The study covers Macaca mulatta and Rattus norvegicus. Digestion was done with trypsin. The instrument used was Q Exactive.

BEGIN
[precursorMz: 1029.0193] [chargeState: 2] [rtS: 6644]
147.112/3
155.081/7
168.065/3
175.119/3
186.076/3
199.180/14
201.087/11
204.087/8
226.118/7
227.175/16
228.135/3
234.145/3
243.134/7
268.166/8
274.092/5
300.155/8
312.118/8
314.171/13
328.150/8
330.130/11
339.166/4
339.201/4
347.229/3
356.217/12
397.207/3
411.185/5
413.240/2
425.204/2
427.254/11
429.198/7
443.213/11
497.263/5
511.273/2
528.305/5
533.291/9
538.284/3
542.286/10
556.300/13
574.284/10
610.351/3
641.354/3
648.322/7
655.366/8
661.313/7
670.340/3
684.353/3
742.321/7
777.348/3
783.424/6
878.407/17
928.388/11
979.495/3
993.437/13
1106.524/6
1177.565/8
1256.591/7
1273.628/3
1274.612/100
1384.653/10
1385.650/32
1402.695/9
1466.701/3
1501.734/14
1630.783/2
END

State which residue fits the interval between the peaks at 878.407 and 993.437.
The two peaks differ by 115.030; this matches asparagine (N) with deamidation, residue mass 115.027.

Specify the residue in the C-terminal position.
It is lysine (K).

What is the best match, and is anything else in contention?
- LLEAEVQPAIN[Deamidated]TEDADLSK: 0.99

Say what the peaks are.
147.11 y1+, 199.18 a2+, 201.09 int EA, 226.12 int QP, 227.18 b2+, 228.14 int VQ, 234.15 y2+, 243.13 int LE, 300.16 int AEV, 312.12 int EAE-H2O, 314.17 int LEA, 330.13 int EAE, 347.23 y3+, 356.22 b3+, 397.21 int PAIN[Deamidated], 427.25 b4+, 429.20 int EAEV, 443.21 int LEAE, 528.31 a5+, 533.29 y5+, 538.28 b5-H2O+, 556.30 b5+, 648.32 y6+, 655.37 b6+, 783.42 b7+, 878.41 y8+, 993.44 y9+, 1106.52 y10+, 1177.57 y11+, 1256.59 y12-H2O+, 1274.61 y12+, 1384.65 y13-H2O+, 1385.65 y13-NH3+, 1501.73 y14+, 1630.78 y15+

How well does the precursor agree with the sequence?
The error is +1.4 ppm relative to the theoretical m/z of 1029.0179.